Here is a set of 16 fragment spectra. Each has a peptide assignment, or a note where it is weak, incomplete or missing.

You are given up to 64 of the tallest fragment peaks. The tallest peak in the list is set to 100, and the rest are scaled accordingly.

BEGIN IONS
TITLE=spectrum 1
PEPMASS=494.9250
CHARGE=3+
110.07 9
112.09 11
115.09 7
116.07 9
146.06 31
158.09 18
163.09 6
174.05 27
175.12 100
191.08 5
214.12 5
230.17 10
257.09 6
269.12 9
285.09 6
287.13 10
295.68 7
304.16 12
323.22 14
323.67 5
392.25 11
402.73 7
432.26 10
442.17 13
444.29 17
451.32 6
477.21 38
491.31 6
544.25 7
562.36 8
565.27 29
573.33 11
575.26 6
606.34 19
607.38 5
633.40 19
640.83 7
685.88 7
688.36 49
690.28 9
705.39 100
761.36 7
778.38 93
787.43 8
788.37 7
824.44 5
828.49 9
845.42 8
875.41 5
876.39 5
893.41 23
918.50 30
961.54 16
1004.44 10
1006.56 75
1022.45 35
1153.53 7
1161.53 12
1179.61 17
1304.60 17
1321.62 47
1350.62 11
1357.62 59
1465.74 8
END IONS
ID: (+304.21)-REDVNAW(+3.99)ER
Assignment confidence: fairly confident
Other contenders: none close
PTMs: a TMTpro tag on the N-terminus and oxidation to kynurenine on W7; Precursor error: -1.1 ppm; Intensity explained: 53%; Order not shown by the fragments: A6-W7
What each peak is:
m/z 112.09: immonium R-NH3
m/z 158.09: y1-NH3+
m/z 175.12: y1+
m/z 214.12: int VN
m/z 287.13: y2-NH3+
m/z 295.68: b2++
m/z 304.16: y2+
m/z 402.73: b4++
m/z 477.21: y3-NH3+
m/z 562.36: a2+
m/z 565.27: y4+
m/z 573.33: b2-NH3+
m/z 688.36: b3-NH3+
m/z 705.39: b3+
m/z 761.36: y6-NH3+
m/z 778.38: y6+
m/z 787.43: b4-NH3+
m/z 876.39: y7-NH3+
m/z 893.41: y7+
m/z 918.50: b5+
m/z 1004.44: y8-H2O+
m/z 1022.45: y8+
m/z 1179.61: b7+

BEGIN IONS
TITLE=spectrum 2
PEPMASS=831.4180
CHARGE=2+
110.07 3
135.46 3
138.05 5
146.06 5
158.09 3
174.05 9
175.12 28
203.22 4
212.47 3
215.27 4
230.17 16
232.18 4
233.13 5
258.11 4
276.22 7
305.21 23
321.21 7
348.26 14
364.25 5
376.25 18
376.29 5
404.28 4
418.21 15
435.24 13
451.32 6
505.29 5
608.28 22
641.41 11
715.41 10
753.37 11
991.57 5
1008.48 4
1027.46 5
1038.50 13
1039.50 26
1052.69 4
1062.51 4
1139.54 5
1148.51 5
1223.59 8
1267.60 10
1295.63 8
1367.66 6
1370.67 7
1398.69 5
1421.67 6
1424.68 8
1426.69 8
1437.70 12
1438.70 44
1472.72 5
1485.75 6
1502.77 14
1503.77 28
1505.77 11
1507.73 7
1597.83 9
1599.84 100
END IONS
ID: (+304.21)-AM(+15.99)TGVEQW(+3.99)PYR
Assignment confidence: fairly confident
Other contenders: none close
PTMs: a TMTpro tag on the N-terminus, oxidation on M2 and oxidation to kynurenine on W8; Precursor error: +0.6 ppm; Intensity explained: 26%; Order not shown by the fragments: G4-E6, Q7-W8, P9-Y10
What each peak is:
m/z 158.09: y1-NH3+
m/z 175.12: y1+
m/z 305.21: cleaved tag
m/z 348.26: a1+
m/z 376.25: b1+
m/z 418.21: y3-NH3+
m/z 435.24: y3+
m/z 608.28: y4-NH3+
m/z 753.37: y5+
m/z 1038.50: y8+
m/z 1139.54: y9+

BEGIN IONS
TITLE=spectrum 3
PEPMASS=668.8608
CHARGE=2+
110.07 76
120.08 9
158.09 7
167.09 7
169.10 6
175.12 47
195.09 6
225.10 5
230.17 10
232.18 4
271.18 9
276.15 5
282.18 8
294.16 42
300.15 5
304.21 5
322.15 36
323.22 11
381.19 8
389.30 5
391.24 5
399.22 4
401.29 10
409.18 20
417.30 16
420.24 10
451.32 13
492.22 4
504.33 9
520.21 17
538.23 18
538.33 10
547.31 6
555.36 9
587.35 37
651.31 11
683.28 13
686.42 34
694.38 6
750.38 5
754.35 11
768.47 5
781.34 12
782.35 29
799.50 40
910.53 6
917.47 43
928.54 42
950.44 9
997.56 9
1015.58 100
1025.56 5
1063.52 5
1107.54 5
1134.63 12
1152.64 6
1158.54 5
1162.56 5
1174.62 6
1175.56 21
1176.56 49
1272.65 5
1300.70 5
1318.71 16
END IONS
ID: [+304.2071]-DC[+45.9877]GGVPALVR
Assignment confidence: leaning
Other contenders: none close
What each peak is:
m/z 158.09: y1-NH3+
m/z 175.12: y1+
m/z 420.24: b1+
m/z 538.33: y5-NH3+
m/z 555.36: y5+
m/z 683.28: b4+
m/z 754.35: a5+
m/z 768.47: y8+
m/z 782.35: b5+
m/z 917.47: y9+
m/z 950.44: b7+
m/z 1063.52: b8+

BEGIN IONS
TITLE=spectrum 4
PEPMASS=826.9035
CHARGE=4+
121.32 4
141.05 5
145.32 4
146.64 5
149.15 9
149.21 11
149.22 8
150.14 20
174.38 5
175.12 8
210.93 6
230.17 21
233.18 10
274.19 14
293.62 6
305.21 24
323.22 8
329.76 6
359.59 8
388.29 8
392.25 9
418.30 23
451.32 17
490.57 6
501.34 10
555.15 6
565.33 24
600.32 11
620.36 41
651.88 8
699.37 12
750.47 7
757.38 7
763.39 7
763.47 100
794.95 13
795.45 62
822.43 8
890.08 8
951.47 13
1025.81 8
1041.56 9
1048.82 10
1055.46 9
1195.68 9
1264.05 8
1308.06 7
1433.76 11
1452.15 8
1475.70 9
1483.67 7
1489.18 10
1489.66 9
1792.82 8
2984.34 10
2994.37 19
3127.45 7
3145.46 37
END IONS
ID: [+304.2071]-SLDW[+15.9949]ENPTEREDDSDK[+304.2071]YC[+45.9877]K[+304.2071]
Assignment confidence: tentative
Other contenders: none close
What each peak is:
m/z 305.21: cleaved tag
m/z 392.25: b1+
m/z 451.32: y1+
m/z 600.32: y2+
m/z 620.36: b3+
m/z 699.37: y6++
m/z 822.43: b4+
m/z 951.47: b5+
m/z 1055.46: b15++
m/z 1195.68: y4+
m/z 1792.82: b12+

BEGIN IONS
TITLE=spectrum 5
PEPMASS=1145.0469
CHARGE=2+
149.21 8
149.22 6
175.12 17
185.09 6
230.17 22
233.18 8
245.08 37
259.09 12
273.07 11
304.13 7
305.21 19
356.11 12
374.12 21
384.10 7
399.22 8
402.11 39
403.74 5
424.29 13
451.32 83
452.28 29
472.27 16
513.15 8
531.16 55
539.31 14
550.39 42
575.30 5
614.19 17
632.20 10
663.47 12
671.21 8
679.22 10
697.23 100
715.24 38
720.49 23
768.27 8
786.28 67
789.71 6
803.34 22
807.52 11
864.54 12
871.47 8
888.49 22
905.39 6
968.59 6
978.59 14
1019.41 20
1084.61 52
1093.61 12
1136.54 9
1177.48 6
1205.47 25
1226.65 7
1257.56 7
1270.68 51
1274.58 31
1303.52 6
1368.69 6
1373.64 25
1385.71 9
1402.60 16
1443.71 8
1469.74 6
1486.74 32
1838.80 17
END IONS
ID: [+304.2071]-FSC[+45.9877]DTDGEPVPTVTW[+15.9949]LR
Assignment confidence: doubtful
Other contenders: [+304.2071]-FSC[+45.9877]DTDGEPVP[+15.9949]TVTWLR [doubtful]
Same sequence; the site is what is uncertain.
What each peak is for the first candidate:
m/z 175.12: y1+
m/z 305.21: cleaved tag
m/z 399.22: int PTVT
m/z 424.29: a1+
m/z 452.28: b1+
m/z 472.27: y3-H2O+
m/z 539.31: b2+
m/z 803.34: b4+
m/z 871.47: y7-NH3+
m/z 888.49: y7+
m/z 1019.41: b6+
m/z 1084.61: y9+
m/z 1177.48: a8+
m/z 1205.47: b8+
m/z 1270.68: y11+
m/z 1385.71: y12+
m/z 1486.74: y13+

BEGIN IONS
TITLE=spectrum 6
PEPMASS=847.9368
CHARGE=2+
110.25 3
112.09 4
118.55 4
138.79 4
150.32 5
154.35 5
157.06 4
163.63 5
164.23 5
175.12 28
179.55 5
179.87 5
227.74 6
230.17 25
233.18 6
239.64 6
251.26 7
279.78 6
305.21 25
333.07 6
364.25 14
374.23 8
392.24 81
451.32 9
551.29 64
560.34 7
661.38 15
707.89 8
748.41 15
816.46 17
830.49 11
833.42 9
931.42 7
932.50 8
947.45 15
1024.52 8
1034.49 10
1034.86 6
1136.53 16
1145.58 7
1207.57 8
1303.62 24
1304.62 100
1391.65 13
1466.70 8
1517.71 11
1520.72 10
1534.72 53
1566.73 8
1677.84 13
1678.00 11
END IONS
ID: (+304.21)-SPATSPSPDSAAFR
Assignment confidence: confident
Other contenders: none close
PTMs: a TMTpro tag on the N-terminus; Precursor error: -0.3 ppm; Intensity explained: 41%; Termini: one end was not made by the enzyme; Order not shown by the fragments: P2-A3, P6-S7, P8-D9, S10-F13
What each peak is:
m/z 112.09: immonium R-NH3
m/z 175.12: y1+
m/z 305.21: cleaved tag
m/z 364.25: a1+
m/z 392.24: b1+
m/z 551.29: y5+
m/z 560.34: b3+
m/z 661.38: b4+
m/z 748.41: b5+
m/z 932.50: b7+
m/z 947.45: y9+
m/z 1034.49: y10+
m/z 1303.62: y13+

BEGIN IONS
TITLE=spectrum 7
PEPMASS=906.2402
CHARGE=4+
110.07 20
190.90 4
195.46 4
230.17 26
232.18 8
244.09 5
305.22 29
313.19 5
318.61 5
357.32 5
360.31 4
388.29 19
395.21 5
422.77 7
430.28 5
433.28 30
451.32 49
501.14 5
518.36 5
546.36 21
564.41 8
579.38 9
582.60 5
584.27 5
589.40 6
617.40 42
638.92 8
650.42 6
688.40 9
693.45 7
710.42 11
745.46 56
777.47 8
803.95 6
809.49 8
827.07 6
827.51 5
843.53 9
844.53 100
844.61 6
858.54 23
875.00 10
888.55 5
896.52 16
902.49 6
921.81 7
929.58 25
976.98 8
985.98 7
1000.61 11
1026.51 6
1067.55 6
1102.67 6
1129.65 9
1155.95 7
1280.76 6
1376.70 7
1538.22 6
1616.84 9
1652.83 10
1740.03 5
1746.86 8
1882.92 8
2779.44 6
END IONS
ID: (+304.21)-QLAQIAAENEEDEHSVNYK(+304.21)PPAQK(+304.21)
Assignment confidence: confident
Other contenders: none close
PTMs: a TMTpro tag on the N-terminus, a TMTpro tag on K19 and a TMTpro tag on K24; Precursor error: +1.7 ppm; Intensity explained: 64%; Termini: one end was not made by the enzyme; Order not shown by the fragments: N9-H14, S15-V16, N17-Y18
What each peak is:
m/z 110.07: immonium H
m/z 244.09: int EN
m/z 305.22: cleaved tag
m/z 313.19: int LAQ
m/z 422.77: y5++
m/z 433.28: b1+
m/z 451.32: y1+
m/z 518.36: a2+
m/z 546.36: b2+
m/z 579.38: y2+
m/z 589.40: a3+
m/z 617.40: b3+
m/z 638.92: y6++
m/z 650.42: y3+
m/z 710.42: int NYK(+304.21)
m/z 745.46: b4+
m/z 777.47: y8++
m/z 809.49: int VNYK(+304.21)
m/z 844.53: y5+
m/z 858.54: b5+
m/z 929.58: b6+
m/z 1000.61: b7+
m/z 1026.51: b16-NH3++
m/z 1129.65: b8+
m/z 1740.03: y10+
m/z 1882.92: b14+

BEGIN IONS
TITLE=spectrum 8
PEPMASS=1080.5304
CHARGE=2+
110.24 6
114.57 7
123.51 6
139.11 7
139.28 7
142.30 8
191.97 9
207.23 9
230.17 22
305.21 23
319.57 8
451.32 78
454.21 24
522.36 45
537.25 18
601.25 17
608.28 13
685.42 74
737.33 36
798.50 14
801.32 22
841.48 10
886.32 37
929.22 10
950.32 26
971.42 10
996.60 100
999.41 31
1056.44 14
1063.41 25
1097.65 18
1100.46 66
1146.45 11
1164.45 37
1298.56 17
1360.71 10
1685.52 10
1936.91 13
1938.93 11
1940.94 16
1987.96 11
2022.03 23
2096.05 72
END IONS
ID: [+304.2071]-C[+45.9877]M[+15.9949]AEC[+45.9877]LTPTIYAK[+304.2071]
Assignment confidence: fairly confident
Other contenders: none close
What each peak is:
m/z 305.21: cleaved tag
m/z 451.32: y1+
m/z 454.21: b1+
m/z 522.36: y2+
m/z 537.25: b2-CH4SO+
m/z 601.25: b2+
m/z 608.28: b3-CH4SO+
m/z 685.42: y3+
m/z 737.33: b4-CH4SO+
m/z 798.50: y4+
m/z 801.32: b4+
m/z 886.32: b5-CH4SO+
m/z 950.32: b5+
m/z 996.60: y6+
m/z 999.41: b6-CH4SO+
m/z 1063.41: b6+
m/z 1097.65: y7+
m/z 1100.46: b7-CH4SO+
m/z 1146.45: b7-H2O+
m/z 1164.45: b7+
m/z 1298.56: b9-CH4SO+

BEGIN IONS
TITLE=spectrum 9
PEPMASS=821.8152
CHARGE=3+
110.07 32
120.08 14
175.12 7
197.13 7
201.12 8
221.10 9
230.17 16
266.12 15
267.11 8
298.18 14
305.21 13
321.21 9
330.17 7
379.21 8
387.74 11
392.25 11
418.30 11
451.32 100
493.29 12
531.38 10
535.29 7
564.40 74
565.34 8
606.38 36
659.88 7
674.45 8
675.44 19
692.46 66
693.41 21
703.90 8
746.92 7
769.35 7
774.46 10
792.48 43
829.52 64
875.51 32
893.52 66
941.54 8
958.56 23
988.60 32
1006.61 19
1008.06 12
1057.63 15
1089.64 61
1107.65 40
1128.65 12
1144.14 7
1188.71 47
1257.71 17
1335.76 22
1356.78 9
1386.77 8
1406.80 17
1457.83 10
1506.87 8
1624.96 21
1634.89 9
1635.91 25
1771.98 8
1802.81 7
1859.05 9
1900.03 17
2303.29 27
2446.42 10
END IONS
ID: (+304.21)-STISVTLTVEAVEHQIK(+304.21)
Assignment confidence: confident
Other contenders: none close
PTMs: a TMTpro tag on the N-terminus and a TMTpro tag on K17; Precursor error: -0.1 ppm; Intensity explained: 77%; Order not shown by the fragments: none
What each peak is:
m/z 110.07: immonium H
m/z 201.12: int IS
m/z 266.12: int HQ
m/z 267.11: int EH
m/z 305.21: cleaved tag
m/z 330.17: int TVE
m/z 379.21: int HQI
m/z 392.25: b1+
m/z 451.32: y1+
m/z 493.29: b2+
m/z 564.40: y2+
m/z 606.38: b3+
m/z 674.45: y3-H2O+
m/z 675.44: y3-NH3+
m/z 692.46: y3+
m/z 693.41: b4+
m/z 774.46: b5-H2O+
m/z 792.48: b5+
m/z 829.52: y4+
m/z 875.51: b6-H2O+
m/z 893.52: b6+
m/z 941.54: y5-NH3+
m/z 958.56: y5+
m/z 988.60: b7-H2O+
m/z 1006.61: b7+
m/z 1057.63: y6+
m/z 1089.64: b8-H2O+
m/z 1107.65: b8+
m/z 1188.71: b9-H2O+
m/z 1257.71: y8+
m/z 1335.76: b10+
m/z 1356.78: y9+
m/z 1406.80: b11+
m/z 1457.83: y10+
m/z 1771.98: b14+
m/z 1900.03: b15+

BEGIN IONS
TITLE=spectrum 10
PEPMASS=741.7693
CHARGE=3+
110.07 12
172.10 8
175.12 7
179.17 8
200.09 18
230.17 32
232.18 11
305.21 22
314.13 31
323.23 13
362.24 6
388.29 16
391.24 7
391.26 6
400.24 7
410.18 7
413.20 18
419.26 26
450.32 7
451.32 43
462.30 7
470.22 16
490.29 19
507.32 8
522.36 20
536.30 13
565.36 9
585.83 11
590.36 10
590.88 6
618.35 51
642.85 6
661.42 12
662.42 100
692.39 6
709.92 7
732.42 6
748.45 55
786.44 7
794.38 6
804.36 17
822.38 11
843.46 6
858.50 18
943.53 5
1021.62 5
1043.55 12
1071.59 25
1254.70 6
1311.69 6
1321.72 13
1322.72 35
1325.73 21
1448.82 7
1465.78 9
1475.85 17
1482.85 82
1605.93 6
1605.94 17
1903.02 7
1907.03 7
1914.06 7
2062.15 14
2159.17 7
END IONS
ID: (+304.21)-NAQPAGAEK(+304.21)PEAK(+304.21)
Assignment confidence: confident
Other contenders: none close
PTMs: a TMTpro tag on the N-terminus, a TMTpro tag on K9 and a TMTpro tag on K13; Precursor error: +0.9 ppm; Intensity explained: 33%; Termini: one end was not made by the enzyme; Order not shown by the fragments: P4-A5, A7-E8, P10-E11
What each peak is:
m/z 305.21: cleaved tag
m/z 391.26: a1+
m/z 419.26: b1+
m/z 451.32: y1+
m/z 462.30: a2+
m/z 490.29: b2+
m/z 522.36: y2+
m/z 590.36: a3+
m/z 590.88: y5++
m/z 618.35: b3+
m/z 748.45: y4+
m/z 786.44: b5+
m/z 843.46: b6+
m/z 858.50: y11-H2O++
m/z 1043.55: b8+
m/z 1475.85: b9+
m/z 1605.94: y10+

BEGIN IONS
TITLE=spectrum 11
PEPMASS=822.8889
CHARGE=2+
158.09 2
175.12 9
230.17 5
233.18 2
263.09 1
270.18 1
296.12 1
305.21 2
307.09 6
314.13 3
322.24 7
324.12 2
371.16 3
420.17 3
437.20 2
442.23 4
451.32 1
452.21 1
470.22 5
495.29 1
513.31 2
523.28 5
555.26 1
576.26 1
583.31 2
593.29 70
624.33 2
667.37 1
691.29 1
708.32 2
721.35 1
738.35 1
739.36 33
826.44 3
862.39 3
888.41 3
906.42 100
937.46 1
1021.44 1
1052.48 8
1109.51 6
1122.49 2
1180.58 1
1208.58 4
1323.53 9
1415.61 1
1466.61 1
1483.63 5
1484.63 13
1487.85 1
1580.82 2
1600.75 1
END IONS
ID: [+304.2071]-W[+31.9898]TDPTDGVIC[+45.9877]R
Assignment confidence: tentative
Other contenders: none close
What each peak is:
m/z 158.09: y1-NH3+
m/z 175.12: y1+
m/z 263.09: int IC[+45.9877]
m/z 270.18: int GVI
m/z 296.12: int TDP-H2O
m/z 305.21: cleaved tag
m/z 307.09: y2-NH3+
m/z 314.13: int TDP
m/z 324.12: y2+
m/z 371.16: int PTDG
m/z 420.17: y3-NH3+
m/z 437.20: y3+
m/z 470.22: int PTDGV
m/z 495.29: a1+
m/z 523.28: b1+
m/z 576.26: y5-NH3+
m/z 583.31: int PTDGVI
m/z 593.29: y5+
m/z 624.33: b2+
m/z 691.29: y6-NH3+
m/z 708.32: y6+
m/z 721.35: b3-H2O+
m/z 739.36: b3+
m/z 888.41: y8-H2O+
m/z 906.42: y8+
m/z 937.46: b5+
m/z 1021.44: y9+
m/z 1052.48: b6+
m/z 1109.51: b7+
m/z 1122.49: y10+
m/z 1180.58: a8+
m/z 1208.58: b8+

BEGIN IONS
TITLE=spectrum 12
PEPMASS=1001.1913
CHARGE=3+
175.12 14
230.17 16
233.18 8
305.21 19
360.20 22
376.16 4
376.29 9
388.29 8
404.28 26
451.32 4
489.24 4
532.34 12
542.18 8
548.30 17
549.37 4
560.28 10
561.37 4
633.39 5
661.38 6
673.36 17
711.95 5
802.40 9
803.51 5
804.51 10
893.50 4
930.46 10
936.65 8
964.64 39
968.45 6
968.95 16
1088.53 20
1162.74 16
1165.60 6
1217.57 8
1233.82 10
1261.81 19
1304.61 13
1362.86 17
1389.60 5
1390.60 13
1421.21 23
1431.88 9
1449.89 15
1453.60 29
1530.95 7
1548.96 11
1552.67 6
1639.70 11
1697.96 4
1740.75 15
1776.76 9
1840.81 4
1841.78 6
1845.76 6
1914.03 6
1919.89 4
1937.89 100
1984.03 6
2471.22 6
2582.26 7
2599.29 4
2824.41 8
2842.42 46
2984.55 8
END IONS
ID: [+304.2071]-VQK[+304.2071]PTVTSVC[+45.9877]SESAQELAEGQR
Assignment confidence: fairly confident
Other contenders: none close
What each peak is:
m/z 175.12: y1+
m/z 305.21: cleaved tag
m/z 360.20: y3+
m/z 376.29: a1+
m/z 404.28: b1+
m/z 489.24: y4+
m/z 532.34: b2+
m/z 560.28: y5+
m/z 561.37: int QK[+304.2071]
m/z 673.36: y6+
m/z 802.40: y7+
m/z 930.46: y8+
m/z 936.65: a3+
m/z 964.64: b3+
m/z 1088.53: y10+
m/z 1162.74: b5+
m/z 1217.57: y11+
m/z 1233.82: a6+
m/z 1261.81: b6+
m/z 1304.61: y12+
m/z 1362.86: b7+
m/z 1431.88: b8-H2O+
m/z 1449.89: b8+
m/z 1453.60: y13+
m/z 1530.95: b9-H2O+
m/z 1548.96: b9+
m/z 1552.67: y14+
m/z 1639.70: y15+
m/z 1697.96: b10+
m/z 1740.75: y16+
m/z 1914.03: b12+
m/z 1984.03: b13-NH3+

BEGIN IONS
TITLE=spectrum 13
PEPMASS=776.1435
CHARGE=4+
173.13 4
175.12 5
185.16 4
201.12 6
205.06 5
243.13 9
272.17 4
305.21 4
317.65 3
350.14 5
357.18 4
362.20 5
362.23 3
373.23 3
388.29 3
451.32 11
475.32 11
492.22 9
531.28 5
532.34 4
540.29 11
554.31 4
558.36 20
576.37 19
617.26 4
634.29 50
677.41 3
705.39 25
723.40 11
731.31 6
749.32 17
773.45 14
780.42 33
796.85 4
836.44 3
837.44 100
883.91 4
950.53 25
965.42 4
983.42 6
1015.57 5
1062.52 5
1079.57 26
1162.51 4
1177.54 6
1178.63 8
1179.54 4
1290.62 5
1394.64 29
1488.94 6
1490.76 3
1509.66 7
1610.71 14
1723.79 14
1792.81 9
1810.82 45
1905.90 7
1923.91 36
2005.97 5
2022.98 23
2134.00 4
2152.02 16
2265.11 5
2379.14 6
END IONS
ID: [+304.2071]-GLTM[+15.9949]GGLEVISITDNTPVPHN[+0.9840]GC[+45.9877]RPR
Assignment confidence: fairly confident
Other contenders: none close
What each peak is:
m/z 173.13: int IS-CO
m/z 175.12: y1+
m/z 201.12: int IS
m/z 205.06: int M[+15.9949]G
m/z 243.13: int LE
m/z 272.17: y2+
m/z 305.21: cleaved tag
m/z 317.65: y5++
m/z 350.14: int PHN[+0.9840]
m/z 357.18: int GGLE
m/z 362.23: b1+
m/z 475.32: b2+
m/z 492.22: y8++
m/z 558.36: b3-H2O+
m/z 576.37: b3+
m/z 617.26: y5-NH3+
m/z 634.29: y5+
m/z 705.39: b4-H2O+
m/z 723.40: b4+
m/z 749.32: y6+
m/z 773.45: b6-CH4SO+
m/z 780.42: b5+
m/z 796.85: y14-H2O++
m/z 837.44: b6+
m/z 950.53: b7+
m/z 983.42: y8+
m/z 1015.57: b8-CH4SO+
m/z 1079.57: b8+
m/z 1162.51: y10-NH3+
m/z 1178.63: b9+
m/z 1179.54: y10+
m/z 1394.64: y12+
m/z 1509.66: y13+
m/z 1610.71: y14+
m/z 1723.79: y15+
m/z 1792.81: y16-H2O+
m/z 1810.82: y16+
m/z 1905.90: y17-H2O+
m/z 1923.91: y17+
m/z 2022.98: y18+
m/z 2134.00: y19-H2O+
m/z 2152.02: y19+
m/z 2265.11: y20+
m/z 2379.14: y22+

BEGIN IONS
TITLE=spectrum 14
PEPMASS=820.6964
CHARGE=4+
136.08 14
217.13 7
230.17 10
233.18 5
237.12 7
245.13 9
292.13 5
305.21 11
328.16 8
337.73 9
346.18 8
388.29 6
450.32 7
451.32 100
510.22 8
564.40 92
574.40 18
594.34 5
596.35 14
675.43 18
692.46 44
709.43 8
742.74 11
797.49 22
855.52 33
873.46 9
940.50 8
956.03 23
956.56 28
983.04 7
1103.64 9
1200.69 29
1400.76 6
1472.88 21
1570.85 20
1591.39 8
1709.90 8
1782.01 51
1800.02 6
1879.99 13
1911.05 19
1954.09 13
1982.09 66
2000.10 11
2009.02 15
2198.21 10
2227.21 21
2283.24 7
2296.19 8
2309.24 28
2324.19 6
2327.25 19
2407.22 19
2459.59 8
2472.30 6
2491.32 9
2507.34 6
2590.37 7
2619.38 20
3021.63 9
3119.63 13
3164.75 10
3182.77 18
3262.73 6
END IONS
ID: (+304.21)-LRPGS(+79.97)GGEK(+304.21)PPDEAPFTYQLK(+304.21)
Assignment confidence: fairly confident
Other contenders: none close
PTMs: a TMTpro tag on the N-terminus, phosphorylation on S5, a TMTpro tag on K9 and a TMTpro tag on K21; Precursor error: +1.3 ppm; Intensity explained: 68%; Order not shown by the fragments: L1-R2, P3-K9, P10-D12
What each peak is:
m/z 136.08: immonium Y
m/z 217.13: int PF-CO
m/z 245.13: int PF
m/z 292.13: int YQ
m/z 305.21: cleaved tag
m/z 328.16: int PFT-H2O
m/z 346.18: int PFT
m/z 451.32: y1+
m/z 510.22: int PPDEA
m/z 564.40: y2+
m/z 574.40: b2+
m/z 675.43: y3-NH3+
m/z 692.46: y3+
m/z 797.49: b5-H3PO4+
m/z 855.52: y4+
m/z 940.50: b12++
m/z 956.03: b13-H3PO4++
m/z 1103.64: y6+
m/z 1200.69: y7+
m/z 1400.76: y9+
m/z 1472.88: b9-H3PO4+
m/z 1570.85: b9+
m/z 1709.90: y12+
m/z 1782.01: b12-H3PO4+
m/z 1879.99: b12+
m/z 1911.05: b13-H3PO4+
m/z 1982.09: b14-H3PO4+
m/z 2009.02: b13+
m/z 2296.19: a16+
m/z 2324.19: b16+
m/z 2327.25: b17-H3PO4+
m/z 2407.22: b17-H2O+

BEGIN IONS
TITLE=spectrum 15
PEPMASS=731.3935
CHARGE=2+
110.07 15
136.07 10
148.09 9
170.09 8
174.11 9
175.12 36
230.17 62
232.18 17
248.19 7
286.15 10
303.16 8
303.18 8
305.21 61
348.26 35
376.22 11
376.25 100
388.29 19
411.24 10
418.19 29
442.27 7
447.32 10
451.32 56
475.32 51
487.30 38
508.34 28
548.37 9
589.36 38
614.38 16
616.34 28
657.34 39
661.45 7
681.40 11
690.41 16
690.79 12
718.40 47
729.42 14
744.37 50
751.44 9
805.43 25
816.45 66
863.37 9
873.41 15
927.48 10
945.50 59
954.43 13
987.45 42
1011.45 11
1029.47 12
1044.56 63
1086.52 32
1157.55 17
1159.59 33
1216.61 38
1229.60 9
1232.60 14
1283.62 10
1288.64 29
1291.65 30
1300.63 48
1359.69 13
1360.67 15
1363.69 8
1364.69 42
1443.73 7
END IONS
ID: [+304.2071]-AVNESC[+45.9877]GK[+304.2071]
Assignment confidence: fairly confident
Other contenders: none close
What each peak is:
m/z 305.21: cleaved tag
m/z 348.26: a1+
m/z 376.25: b1+
m/z 447.32: a2+
m/z 451.32: y1+
m/z 475.32: b2+
m/z 508.34: y2+
m/z 589.36: b3+
m/z 657.34: y3+
m/z 690.41: a4+
m/z 718.40: b4+
m/z 744.37: y4+
m/z 805.43: b5+
m/z 873.41: y5+
m/z 954.43: b6+
m/z 987.45: y6+
m/z 1011.45: b7+
m/z 1086.52: y7+

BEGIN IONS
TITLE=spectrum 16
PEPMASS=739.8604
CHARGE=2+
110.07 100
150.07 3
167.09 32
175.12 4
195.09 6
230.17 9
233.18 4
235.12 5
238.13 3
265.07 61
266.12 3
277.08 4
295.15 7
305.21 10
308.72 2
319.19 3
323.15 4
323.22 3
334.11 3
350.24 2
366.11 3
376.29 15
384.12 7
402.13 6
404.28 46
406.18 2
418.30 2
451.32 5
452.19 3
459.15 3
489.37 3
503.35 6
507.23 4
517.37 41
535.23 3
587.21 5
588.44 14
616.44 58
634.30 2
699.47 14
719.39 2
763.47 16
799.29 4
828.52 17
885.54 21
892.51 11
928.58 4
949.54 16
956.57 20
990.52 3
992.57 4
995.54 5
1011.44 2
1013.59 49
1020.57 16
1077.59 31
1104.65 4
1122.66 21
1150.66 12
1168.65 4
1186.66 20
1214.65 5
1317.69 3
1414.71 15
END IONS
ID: [+304.2071]-VLVM[+15.9949]EGAGHPC[+45.9877]
Assignment confidence: fairly confident
Other contenders: none close
What each peak is:
m/z 110.07: immonium H
m/z 167.09: int GH-CO
m/z 195.09: int GH
m/z 235.12: int HP
m/z 265.07: y2+
m/z 266.12: int AGH
m/z 277.08: int M[+15.9949]E
m/z 305.21: cleaved tag
m/z 323.15: int GAGH
m/z 334.11: int M[+15.9949]EG
m/z 376.29: a1+
m/z 384.12: y3-H2O+
m/z 402.13: y3+
m/z 404.28: b1+
m/z 459.15: y4+
m/z 489.37: a2+
m/z 517.37: b2+
m/z 587.21: y6+
m/z 588.44: a3+
m/z 616.44: b3+
m/z 699.47: b4-CH4SO+
m/z 763.47: b4+
m/z 799.29: y8-CH4SO+
m/z 828.52: b5-CH4SO+
m/z 885.54: b6-CH4SO+
m/z 892.51: b5+
m/z 949.54: b6+
m/z 956.57: b7-CH4SO+
m/z 992.57: a7+
m/z 1011.44: y10-CH4SO+
m/z 1013.59: b8-CH4SO+
m/z 1020.57: b7+
m/z 1077.59: b8+
m/z 1150.66: b9-CH4SO+
m/z 1186.66: a9+
m/z 1214.65: b9+

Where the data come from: Sample from Mus musculus. The proteins were cleaved with trypsin. Measurements were performed with Orbitrap Fusion Lumos as the instrument.